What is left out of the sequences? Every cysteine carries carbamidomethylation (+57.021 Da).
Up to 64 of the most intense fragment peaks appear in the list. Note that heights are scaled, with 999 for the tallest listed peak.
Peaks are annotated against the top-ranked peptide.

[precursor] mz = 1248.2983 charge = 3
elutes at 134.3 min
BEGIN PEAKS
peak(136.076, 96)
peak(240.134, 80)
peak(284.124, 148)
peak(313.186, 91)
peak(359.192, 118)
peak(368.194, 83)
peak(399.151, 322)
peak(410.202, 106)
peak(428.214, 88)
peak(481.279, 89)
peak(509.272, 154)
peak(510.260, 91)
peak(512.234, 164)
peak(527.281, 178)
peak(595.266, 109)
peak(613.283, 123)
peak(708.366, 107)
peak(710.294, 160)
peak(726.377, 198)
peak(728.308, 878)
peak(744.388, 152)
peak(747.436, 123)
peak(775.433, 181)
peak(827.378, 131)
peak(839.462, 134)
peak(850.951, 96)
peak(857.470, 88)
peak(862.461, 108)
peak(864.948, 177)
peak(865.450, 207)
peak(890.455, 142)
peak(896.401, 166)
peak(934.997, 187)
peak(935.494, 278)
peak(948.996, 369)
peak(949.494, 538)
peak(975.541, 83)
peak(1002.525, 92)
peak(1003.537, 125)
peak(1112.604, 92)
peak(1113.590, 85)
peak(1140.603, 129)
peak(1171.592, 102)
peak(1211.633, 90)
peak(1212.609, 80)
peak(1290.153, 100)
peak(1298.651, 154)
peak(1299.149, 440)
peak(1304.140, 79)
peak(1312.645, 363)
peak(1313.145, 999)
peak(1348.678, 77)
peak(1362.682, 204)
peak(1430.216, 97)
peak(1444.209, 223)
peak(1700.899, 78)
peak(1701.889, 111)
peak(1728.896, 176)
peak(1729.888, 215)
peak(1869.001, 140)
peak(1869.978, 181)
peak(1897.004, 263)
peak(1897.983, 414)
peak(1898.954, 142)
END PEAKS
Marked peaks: 775.433: y7; 890.455: y8 +D; 1003.537: y9 +L; 1140.603: y10 +H; 1211.633: y11 +A; 1728.896: y16; 864.948: y16++; 1897.004: y18 +PA; 948.996: y18++; 1113.590: y21++ +LTD; 1312.645: y25++; 359.192: b4; 744.388: b8; 857.470: b9 +I; 1304.140: y25-NH3++; 240.134: b3-H2O; 428.214: b5-H2O; 527.281: b6-H2O; 726.377: b8-H2O; 839.462: b9-H2O; 1002.525: b10-H2O; 284.124: internal-PAD; 313.186: internal-QAI; 399.151: internal-PADD; 512.234: internal-PADDL; 613.283: internal-PADDLT; 136.076: Y immonium; 865.450: y16++ iso1; 949.494: y18++ iso1; 1313.145: y25++ iso1; 1729.888: y16 iso1
Peptide matches:
1. GSITSVQAIYVPADDLTDPAPATTFAHLDATTVLS(+27.99)R | 15%
2. GSITSVQAIYVPADDLTDPAPATTFAHLDAT(+27.99)TVLSR | 10%
3. GSITSVQAIYVPADDLTDPAPATTFAHLDATT(+27.99)VLSR | 10%
Neutral mass: 3741.873 Da

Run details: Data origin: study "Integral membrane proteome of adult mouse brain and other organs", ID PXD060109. Sample organism: Mus musculus. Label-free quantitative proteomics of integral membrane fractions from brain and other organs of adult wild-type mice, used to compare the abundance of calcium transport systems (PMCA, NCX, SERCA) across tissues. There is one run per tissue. Sample details: genotype: wild type; material: heart; extract: integral membrane fraction (carbonate-extracted); time: adult. enzyme=trypsin.